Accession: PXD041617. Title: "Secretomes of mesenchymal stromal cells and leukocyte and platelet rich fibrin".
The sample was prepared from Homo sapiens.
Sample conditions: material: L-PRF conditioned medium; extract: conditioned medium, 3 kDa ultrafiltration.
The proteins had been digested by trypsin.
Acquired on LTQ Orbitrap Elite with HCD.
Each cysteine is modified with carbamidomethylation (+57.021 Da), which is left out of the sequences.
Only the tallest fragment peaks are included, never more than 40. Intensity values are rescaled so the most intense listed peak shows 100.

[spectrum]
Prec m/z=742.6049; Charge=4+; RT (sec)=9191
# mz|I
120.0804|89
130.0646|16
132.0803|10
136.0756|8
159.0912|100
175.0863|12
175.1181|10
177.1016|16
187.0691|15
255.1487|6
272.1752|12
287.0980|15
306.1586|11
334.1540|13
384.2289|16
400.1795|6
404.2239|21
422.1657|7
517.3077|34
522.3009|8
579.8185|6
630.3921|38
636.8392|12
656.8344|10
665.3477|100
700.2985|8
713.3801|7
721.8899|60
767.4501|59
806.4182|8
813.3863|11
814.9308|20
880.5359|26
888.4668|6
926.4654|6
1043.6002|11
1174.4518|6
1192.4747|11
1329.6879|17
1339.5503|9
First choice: GFGSLNDEGEGEFWLGNDYLHLLTQR
Estimated confidence: confident, 99%
PTMs: none
Monoisotopic mass: 2966.3835 Da
Mass error: +2.4 ppm
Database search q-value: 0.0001
Protein's organism: Homo sapiens
Precursor neutral mass: 2966.390 Da
Identified fragments: 175.1181 -> y1; 404.2239 -> y3; 517.3077 -> y4; 630.3921 -> y5; 767.4501 -> y6; 384.2289 -> y6 2+; 880.5359 -> y7; 1043.6002 -> y8; 522.3009 -> y8 2+; 579.8185 -> y9 2+; 636.8392 -> y10 2+; 1329.6879 -> y11; 665.3477 -> y11 2+; 721.8899 -> y12 2+; 814.9308 -> y13 2+; 888.4668 -> y14 2+; 1192.4747 -> b12; 1339.5503 -> b13; 656.8344 -> y11-NH3 2+; 713.3801 -> y12-NH3 2+; 806.4182 -> y13-NH3 2+; 1174.4518 -> b12-H2O; 177.1016 -> a2; 187.0691 -> int EG; 287.0980 -> int GND; 306.1586 -> int FW-CO; 334.1540 -> int FW; 400.1795 -> int LGND; 120.0804 -> imm F; 136.0756 -> imm Y; 159.0912 -> imm W